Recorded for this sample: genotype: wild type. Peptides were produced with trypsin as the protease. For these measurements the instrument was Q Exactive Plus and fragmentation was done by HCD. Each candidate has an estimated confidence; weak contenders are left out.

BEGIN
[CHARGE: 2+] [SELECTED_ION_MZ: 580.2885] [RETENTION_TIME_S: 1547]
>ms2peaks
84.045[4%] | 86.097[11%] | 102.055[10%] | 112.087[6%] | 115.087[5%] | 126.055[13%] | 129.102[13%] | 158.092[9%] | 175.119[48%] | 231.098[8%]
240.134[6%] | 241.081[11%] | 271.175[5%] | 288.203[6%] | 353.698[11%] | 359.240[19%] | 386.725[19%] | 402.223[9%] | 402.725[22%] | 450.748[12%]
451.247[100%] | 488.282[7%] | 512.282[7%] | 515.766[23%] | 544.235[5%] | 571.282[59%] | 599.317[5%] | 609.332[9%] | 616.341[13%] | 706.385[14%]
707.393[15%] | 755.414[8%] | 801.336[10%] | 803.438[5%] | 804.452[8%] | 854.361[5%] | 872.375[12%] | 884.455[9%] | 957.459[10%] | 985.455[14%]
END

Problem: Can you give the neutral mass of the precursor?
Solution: M = (m/z − 1.00728) × 2 = 1158.562 Da.

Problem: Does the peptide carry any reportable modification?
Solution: No, none.

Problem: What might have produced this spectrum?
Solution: EEERQEALR
Estimated confidence: high, 99%

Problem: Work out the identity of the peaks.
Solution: 175.119 = y1, 288.203 = y2, 359.240 = y3, 488.282 = y4, 616.341 = y5, 386.725 = y6^2, 451.247 = y7^2, 515.766 = y8^2, 544.235 = b4, 801.336 = b6, 872.375 = b7, 985.455 = b8, 158.092 = y1-17, 271.175 = y2-17, 599.317 = y5-17, 755.414 = y6-17, 884.455 = y7-17, 241.081 = b2-18, 854.361 = b7-18, 102.055 = a1, 231.098 = a2, 957.459 = a8, 571.282 = precursor-18^2, 84.045 = E-18 immonium, 86.097 = L/I immonium, 112.087 = R-17 immonium

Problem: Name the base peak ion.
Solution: m/z 451.247 is assigned as y7^2, that is, the last 7 residues (ERQEALR), charge 2+.

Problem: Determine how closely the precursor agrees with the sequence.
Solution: Theoretical m/z 580.2887; mass error -0.4 ppm.